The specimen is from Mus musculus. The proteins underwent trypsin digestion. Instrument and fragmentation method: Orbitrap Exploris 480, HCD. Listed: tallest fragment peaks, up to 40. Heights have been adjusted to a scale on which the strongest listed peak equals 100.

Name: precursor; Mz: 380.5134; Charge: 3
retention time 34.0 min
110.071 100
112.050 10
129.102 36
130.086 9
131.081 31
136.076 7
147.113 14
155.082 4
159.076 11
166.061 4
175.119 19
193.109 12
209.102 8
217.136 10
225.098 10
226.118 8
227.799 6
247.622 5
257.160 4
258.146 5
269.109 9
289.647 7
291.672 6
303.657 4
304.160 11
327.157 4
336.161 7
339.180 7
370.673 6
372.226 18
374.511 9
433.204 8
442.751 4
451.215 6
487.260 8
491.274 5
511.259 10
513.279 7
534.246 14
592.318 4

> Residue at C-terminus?
Arginine, R.

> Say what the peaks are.
y1 = 175.119, y2 = 304.160, y3 = 433.204, y4 = 534.246, y5^2+ = 336.161, b2 = 269.109, y5-H2O^2+ = 327.157, y6-H2O^2+ = 370.673, b4-H2O = 451.215, p-H2O^3+ = 374.511, internal SH = 225.098, immonium H = 110.071

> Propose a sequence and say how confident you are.
HMLSHTEER
Confidence: 99%

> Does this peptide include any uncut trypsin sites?
No, none.

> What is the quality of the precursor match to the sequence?
Error in ppm: -0.5 (calculated m/z 380.5136).

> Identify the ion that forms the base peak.
The ion immonium H accounts for m/z 110.071: the immonium ion of histidine.